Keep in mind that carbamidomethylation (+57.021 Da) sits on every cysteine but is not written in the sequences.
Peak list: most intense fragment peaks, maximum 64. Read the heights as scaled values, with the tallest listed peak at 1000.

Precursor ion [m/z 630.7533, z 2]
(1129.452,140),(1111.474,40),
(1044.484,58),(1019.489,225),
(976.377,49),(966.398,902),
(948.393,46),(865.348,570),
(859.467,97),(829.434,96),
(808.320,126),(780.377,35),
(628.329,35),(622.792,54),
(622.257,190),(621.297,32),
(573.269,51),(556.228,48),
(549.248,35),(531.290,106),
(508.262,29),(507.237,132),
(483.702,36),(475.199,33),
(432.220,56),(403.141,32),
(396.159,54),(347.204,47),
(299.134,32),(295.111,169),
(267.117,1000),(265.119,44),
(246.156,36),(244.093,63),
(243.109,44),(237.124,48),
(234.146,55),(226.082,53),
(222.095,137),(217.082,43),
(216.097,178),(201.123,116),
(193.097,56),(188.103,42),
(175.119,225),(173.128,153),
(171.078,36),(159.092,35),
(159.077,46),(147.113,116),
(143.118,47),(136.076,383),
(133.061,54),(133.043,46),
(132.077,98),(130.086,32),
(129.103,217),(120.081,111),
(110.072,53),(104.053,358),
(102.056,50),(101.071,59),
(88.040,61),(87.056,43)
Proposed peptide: MYTGGEDCTAR, very high
Elemental formula: C49H77N15O20S2; Theoretical neutral mass: 1259.4911 Da; Cleavages seen: 9 of 10; Protein match: Target of rapamycin complex subunit LST8 (MLST8, Q9BVC4); Residues: 100-110; Organism: Homo sapiens; Neutral mass: 1259.492 Da
Peak labels:
(1129.452,140) "y10",(1111.474,40) "?",
(1044.484,58) "?",(1019.489,225) "?",
(976.377,49) "?",(966.398,902) "y9",
(948.393,46) "y9-H2O",(865.348,570) "y8",
(859.467,97) "?",(829.434,96) "?",
(808.320,126) "y7",(780.377,35) "?",
(628.329,35) "?",(622.792,54) "?",
(622.257,190) "y5",(621.297,32) "?",
(573.269,51) "?",(556.228,48) "y10-H2O(2+)",
(549.248,35) "?",(531.290,106) "?",
(508.262,29) "?",(507.237,132) "y4",
(483.702,36) "y9(2+)",(475.199,33) "?",
(432.220,56) "?",(403.141,32) "?",
(396.159,54) "b3",(347.204,47) "y3",
(299.134,32) "?",(295.111,169) "b2",
(267.117,1000) "a2",(265.119,44) "int. YT",
(246.156,36) "y2",(244.093,63) "int. GGE",
(243.109,44) "?",(237.124,48) "int. YT-CO",
(234.146,55) "?",(226.082,53) "int. GGE-H2O",
(222.095,137) "?",(217.082,43) "?",
(216.097,178) "int. TGG",(201.123,116) "?",
(193.097,56) "?",(188.103,42) "?",
(175.119,225) "y1",(173.128,153) "?",
(171.078,36) "?",(159.092,35) "?",
(159.077,46) "int. TG",(147.113,116) "?",
(143.118,47) "?",(136.076,383) "imm. Y",
(133.061,54) "?",(133.043,46) "imm. C(cam)",
(132.077,98) "?",(130.086,32) "?",
(129.103,217) "?",(120.081,111) "?",
(110.072,53) "?",(104.053,358) "imm. M",
(102.056,50) "imm. E",(101.071,59) "?",
(88.040,61) "imm. D",(87.056,43) "?"

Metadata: Sampled organism(s): Homo sapiens. Conditions of this sample: run type: fraction series; strain: Hep3B; material: cells; health: hepatocellular carcinoma; method: Q Exactive, data-dependent LC-MS/MS; fraction: fraction 16. Which fragmentation method? HCD.